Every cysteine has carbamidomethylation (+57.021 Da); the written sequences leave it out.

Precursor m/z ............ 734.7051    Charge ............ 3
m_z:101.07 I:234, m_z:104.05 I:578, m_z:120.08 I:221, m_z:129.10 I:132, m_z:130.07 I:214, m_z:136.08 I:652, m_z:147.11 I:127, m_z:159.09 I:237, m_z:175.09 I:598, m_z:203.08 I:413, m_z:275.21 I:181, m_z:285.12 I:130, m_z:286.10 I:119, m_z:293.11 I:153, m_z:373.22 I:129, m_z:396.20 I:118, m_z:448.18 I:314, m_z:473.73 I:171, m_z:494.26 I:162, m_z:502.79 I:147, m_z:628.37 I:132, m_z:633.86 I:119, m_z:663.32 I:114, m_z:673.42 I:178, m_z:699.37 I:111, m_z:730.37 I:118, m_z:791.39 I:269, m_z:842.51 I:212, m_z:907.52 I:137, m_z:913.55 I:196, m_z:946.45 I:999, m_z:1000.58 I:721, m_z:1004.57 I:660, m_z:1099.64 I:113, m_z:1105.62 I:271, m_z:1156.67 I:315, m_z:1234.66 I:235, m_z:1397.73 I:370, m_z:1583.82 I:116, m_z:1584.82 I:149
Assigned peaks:
147.11 → y1
275.21 → y2
673.42 → y6
907.52 → y8
1004.57 → y9
502.79 → y9++
1105.62 → y10
1234.66 → y11
1397.73 → y12
699.37 → y12++
1583.82 → y14
203.08 → b2
129.10 → y1-H2O
175.09 → a2
293.11 → int YE
104.05 → imm M
120.08 → imm F
136.08 → imm Y
1584.82 → y14 isotope
Best candidate: MATDSISVYETPSFGLIDKK [secure]
Molecular formula: C98H156N22O33S | Theoretical neutral mass: 2201.0926 Da | Explained intensity: 51% | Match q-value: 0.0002 | Protein match: Eukaryotic translation initiation factor 3 subunit B (LOC116293020, A0A6P8HUI6) | Protein positions: 322-341 | Stretches of unproven order: M1-A2, T3-I6, S7-V8, S13-F14, G15-D18

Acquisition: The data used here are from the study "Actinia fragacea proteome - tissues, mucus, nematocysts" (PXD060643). Biological source: Actinia fragacea. Conditions of this sample: material: nematocysts; extract: SDT buffer protein extract, trypsin digest. The enzyme used for digestion was trypsin. Data were collected on Q Exactive HF.